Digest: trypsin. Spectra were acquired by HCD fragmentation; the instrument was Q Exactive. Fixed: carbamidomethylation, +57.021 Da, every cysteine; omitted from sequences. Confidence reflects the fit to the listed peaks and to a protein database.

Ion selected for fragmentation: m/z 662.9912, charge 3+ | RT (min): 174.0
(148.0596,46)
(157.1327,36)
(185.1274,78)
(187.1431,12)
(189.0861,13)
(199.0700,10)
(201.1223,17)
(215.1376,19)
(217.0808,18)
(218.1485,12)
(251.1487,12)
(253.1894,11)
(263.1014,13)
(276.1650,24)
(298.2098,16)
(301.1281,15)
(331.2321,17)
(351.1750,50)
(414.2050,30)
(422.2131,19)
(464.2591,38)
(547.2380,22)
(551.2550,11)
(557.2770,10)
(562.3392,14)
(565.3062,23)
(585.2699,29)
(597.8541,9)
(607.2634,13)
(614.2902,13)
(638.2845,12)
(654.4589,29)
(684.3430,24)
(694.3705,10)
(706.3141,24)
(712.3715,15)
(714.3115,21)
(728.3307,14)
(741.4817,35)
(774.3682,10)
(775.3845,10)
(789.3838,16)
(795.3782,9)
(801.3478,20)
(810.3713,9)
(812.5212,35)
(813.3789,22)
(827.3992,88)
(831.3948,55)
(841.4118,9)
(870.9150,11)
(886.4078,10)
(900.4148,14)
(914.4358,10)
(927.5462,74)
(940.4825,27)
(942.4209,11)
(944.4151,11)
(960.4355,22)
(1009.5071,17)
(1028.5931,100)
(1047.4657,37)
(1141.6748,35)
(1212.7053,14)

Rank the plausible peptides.
  VNHITFDLSEGNLHYVE - 99%

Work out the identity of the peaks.
148.0596 -> y1; 351.1750 -> b3; 414.2050 -> b7(2+); 422.2131 -> int GNLH; 464.2591 -> b4; 565.3062 -> b5; 712.3715 -> b6; 774.3682 -> y6; 789.3838 -> b14(2+); 810.3713 -> b7-17; 813.3789 -> y7-18; 827.3992 -> b7; 831.3948 -> y7; 870.9150 -> b15(2+); 940.4825 -> b8; 942.4209 -> y8-18; 960.4355 -> y8; 1009.5071 -> b9-18; 1047.4657 -> y9

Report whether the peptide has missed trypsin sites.
No.

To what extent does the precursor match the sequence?
The calculated m/z is 662.9900, so the error is +1.7 ppm.

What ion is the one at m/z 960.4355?
m/z 960.4355 corresponds to y8, i.e. the last 8 residues (EGNLHYVE), charge 1+.